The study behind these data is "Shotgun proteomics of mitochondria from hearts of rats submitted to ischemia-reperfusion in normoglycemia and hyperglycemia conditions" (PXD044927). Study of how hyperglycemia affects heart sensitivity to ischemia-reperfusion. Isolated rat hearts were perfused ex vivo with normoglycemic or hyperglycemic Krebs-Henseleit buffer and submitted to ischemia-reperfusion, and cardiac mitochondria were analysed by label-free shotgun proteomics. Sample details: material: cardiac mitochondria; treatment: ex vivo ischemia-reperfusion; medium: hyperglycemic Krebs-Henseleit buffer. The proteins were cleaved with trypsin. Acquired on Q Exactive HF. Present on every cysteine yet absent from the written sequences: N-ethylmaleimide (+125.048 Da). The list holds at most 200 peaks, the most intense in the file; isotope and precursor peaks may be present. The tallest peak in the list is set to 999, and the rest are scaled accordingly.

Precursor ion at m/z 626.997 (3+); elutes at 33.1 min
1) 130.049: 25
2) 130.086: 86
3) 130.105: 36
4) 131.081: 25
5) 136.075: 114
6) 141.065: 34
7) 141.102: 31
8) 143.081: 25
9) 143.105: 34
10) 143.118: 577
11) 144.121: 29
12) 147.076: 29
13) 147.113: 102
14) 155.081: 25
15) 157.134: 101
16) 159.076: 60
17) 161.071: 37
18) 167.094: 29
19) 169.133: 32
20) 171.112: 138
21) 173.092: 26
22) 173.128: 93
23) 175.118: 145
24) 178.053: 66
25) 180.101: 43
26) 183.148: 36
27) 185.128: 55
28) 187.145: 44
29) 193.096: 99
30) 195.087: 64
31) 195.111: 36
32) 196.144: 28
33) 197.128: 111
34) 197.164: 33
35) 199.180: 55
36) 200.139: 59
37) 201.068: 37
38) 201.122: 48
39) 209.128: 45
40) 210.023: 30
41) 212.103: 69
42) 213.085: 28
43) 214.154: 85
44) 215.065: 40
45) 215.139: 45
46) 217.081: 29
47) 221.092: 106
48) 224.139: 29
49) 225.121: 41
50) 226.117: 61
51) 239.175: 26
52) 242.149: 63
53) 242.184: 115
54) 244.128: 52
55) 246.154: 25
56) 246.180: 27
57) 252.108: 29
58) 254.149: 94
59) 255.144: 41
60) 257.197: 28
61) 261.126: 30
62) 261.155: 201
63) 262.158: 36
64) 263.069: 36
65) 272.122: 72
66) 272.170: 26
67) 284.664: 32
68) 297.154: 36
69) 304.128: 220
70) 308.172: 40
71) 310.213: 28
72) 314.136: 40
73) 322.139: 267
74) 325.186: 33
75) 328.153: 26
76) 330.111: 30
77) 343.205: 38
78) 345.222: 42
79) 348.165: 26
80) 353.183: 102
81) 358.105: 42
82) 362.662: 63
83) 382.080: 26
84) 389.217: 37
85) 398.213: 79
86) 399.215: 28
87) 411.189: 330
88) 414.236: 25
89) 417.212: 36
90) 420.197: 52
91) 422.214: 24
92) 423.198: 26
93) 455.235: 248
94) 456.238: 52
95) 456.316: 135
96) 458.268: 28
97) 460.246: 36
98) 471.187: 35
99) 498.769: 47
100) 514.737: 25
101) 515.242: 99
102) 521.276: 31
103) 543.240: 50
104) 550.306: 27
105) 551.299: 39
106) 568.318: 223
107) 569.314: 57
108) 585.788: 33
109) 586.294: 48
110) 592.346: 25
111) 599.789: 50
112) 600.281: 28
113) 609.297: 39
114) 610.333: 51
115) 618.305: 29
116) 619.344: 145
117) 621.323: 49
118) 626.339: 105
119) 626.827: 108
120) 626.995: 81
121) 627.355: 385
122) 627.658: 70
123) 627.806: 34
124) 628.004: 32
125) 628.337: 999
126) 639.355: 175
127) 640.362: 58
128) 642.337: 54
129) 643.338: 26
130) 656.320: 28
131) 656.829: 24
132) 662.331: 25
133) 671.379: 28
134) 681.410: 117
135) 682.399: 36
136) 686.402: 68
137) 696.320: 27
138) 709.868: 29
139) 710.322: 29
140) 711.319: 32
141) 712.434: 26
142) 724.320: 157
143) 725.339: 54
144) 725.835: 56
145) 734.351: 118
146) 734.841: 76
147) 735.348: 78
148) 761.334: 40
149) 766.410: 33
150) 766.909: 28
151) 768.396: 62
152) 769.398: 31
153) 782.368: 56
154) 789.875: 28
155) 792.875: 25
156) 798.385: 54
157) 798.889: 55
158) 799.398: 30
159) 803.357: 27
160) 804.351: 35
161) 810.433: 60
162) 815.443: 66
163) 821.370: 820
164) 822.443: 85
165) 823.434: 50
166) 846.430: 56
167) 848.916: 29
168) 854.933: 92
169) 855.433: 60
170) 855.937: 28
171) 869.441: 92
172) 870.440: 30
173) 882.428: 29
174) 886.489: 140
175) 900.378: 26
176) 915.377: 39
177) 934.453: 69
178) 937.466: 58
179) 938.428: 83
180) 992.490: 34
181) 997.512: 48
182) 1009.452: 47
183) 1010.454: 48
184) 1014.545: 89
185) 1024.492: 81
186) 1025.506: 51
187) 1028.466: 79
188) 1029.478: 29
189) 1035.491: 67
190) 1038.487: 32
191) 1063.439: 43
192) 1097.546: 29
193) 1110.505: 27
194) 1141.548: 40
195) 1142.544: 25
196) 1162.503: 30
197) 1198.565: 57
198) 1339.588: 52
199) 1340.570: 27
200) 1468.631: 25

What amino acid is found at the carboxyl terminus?
Lysine (K)

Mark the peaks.
147.113 → y1 +K
261.155 → y2 +N
131.081 → y2^2+
398.213 → y3 +H
455.235 → y4 +G
568.318 → y5 +L
284.664 → y5^2+
681.410 → y6 +L
810.433 → y7 +E
1038.487 → y8 +C
1339.588 → y11 +GDE
734.351 → y12^2+ +K
798.385 → y13^2+ +K
854.933 → y14^2+ +L
171.112 → b2 +GI
712.434 → b7
1198.565 → b10 +ECE
599.789 → b10^2+
130.086 → y1-NH3
244.128 → y2-NH3
551.299 → y5-NH3
725.339 → y12-H2O^2+
725.835 → y12-NH3^2+
789.875 → y13-NH3^2+
846.430 → y14-NH3^2+
143.118 → a2
621.323 → precursor-NH3^3+
626.995 → precursor^3+
308.172 → internal-LGH
422.214 → internal-LGHN
471.187 → internal-CEL
144.121 → a2 M+1
262.158 → y2 M+1
399.215 → y3 M+1
456.238 → y4 M+1
798.889 → y13^2+ M+1
855.433 → y14^2+ M+1
855.937 → y14^2+ M+2

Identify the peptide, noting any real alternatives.
GILKKGDECELLGHNK
How sure: very high, 99%
Likely interfering peptide: GVDLTEPAQPAR (2+), giving y1 175.118, y2 246.154, b3 272.122, y3 343.205, y6 639.355, y7 768.396, y8 869.441